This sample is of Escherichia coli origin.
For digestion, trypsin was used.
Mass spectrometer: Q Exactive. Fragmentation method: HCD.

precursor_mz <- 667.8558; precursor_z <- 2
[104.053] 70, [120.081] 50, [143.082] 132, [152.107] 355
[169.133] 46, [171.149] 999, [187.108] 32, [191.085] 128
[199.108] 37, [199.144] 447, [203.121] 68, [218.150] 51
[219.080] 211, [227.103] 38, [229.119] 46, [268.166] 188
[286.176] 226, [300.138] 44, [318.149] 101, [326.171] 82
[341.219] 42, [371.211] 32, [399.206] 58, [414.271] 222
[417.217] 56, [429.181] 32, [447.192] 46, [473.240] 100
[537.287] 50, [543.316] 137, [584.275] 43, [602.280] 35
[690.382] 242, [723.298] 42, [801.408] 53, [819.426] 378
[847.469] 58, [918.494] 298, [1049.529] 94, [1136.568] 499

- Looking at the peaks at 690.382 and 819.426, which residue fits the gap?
  gap=129.044; residue=glutamate (E); residue mass=129.043

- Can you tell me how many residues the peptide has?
  It contains 11 residues.

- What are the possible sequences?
  * VVSMVEFEK(cr)AK: very high, 99%

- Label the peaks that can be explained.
  171.149 a2, 1136.568 y9, 199.144 b2, 819.426 y6, 918.494 y7, 690.382 y5, 286.176 b3, 414.271 y3, 219.080 SM internal, 268.166 b3-H2O, 543.316 y4, 191.085 SM-CO internal, 318.149 VSM internal, 473.240 FEK(cr) internal, 1049.529 y8, 326.171 EK(cr) internal, 104.053 immonium M, 399.206 b4-H2O, 417.217 b4, 801.408 y6-H2O, 218.150 y2, 120.081 immonium F, 229.119 VE internal, 447.192 SMVE internal, 300.138 VSM-H2O internal, 602.280 EFEK(cr) internal, 187.108 VS internal

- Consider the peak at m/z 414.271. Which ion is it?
  What appears at m/z 414.271 is y3, namely the last 3 residues (KAK), charge 1+.